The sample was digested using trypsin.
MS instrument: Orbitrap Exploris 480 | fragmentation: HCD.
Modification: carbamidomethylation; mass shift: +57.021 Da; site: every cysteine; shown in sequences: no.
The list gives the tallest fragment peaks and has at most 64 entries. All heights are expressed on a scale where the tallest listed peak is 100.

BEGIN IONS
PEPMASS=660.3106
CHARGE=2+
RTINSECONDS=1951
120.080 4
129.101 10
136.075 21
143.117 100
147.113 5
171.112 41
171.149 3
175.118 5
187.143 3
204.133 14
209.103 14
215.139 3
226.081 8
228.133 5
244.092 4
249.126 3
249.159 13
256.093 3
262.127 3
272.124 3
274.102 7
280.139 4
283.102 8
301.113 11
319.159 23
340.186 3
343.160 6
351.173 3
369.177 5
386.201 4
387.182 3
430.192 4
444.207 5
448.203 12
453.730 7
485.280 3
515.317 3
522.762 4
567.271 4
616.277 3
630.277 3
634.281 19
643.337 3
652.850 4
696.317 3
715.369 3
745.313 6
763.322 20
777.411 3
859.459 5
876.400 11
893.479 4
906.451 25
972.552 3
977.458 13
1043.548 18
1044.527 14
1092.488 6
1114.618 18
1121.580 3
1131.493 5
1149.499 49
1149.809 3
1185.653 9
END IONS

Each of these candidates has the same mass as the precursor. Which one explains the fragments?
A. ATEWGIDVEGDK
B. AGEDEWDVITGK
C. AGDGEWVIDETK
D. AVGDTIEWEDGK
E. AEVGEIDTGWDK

AVGDTIEWEDGK, candidate D.

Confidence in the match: 99%
Peak assignments: 143.117: a2; 1149.499: y10; 171.112: b2; 319.159: y3; 763.322: y6; 634.281: y5; 204.133: y2; 977.458: y8; 448.203: y4; 876.400: y7; 129.101: y1-H2O; 274.102: GDT internal; 343.160: b4; 1092.488: y9; 745.313: y6-H2O; 228.133: b3; 1131.493: y10-H2O; 147.113: y1; 444.207: b5; 430.192: y4-H2O; 272.124: VGD internal; 187.143: TI-CO internal; 256.093: GDT-H2O internal; 616.277: y5-H2O; 215.139: TI internal